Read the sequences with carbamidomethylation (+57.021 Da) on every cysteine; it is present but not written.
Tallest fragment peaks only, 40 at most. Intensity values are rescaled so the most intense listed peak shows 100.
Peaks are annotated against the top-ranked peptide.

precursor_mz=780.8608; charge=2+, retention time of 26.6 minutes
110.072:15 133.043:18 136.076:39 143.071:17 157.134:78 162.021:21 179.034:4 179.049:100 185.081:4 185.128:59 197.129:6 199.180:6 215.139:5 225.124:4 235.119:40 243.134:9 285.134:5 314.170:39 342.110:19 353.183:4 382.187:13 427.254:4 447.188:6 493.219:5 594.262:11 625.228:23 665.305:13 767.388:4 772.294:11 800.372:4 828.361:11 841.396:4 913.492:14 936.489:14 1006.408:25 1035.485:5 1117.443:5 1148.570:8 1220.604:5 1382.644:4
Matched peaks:
mz,ion
179.049,y1 +C
342.110,y2 +Y
625.228,y5 +PDA
772.294,y6 +F
1006.408,y8 +PH
185.128,b2 +AI
314.170,b3 +E
427.254,b4 +L
936.489,b8
1148.570,b10 +PD
1117.443,y9-NH3
157.134,a2
215.139,int. IE-CO
225.124,int. IE-H2O
235.119,int. PH
243.134,int. IE
285.134,int. HF
382.187,int. PHF
447.188,int. PDAY
594.262,int. PHFPD
665.305,int. PHFPDA
110.072,Imm-H
133.043,Imm-C(cam)
136.076,Imm-Y
Proposed peptide: AIELQPHFPDAYC
Estimated confidence: firm, 99%
Error: -0.5 ppm
Bonds covered: 9 of 12
Specificity: one end was not made by the enzyme
Order not shown by the fragments: A1-I2, P6-H7, P9-D10

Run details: The peptides result from digestion with trypsin. The instrument used was Q Exactive.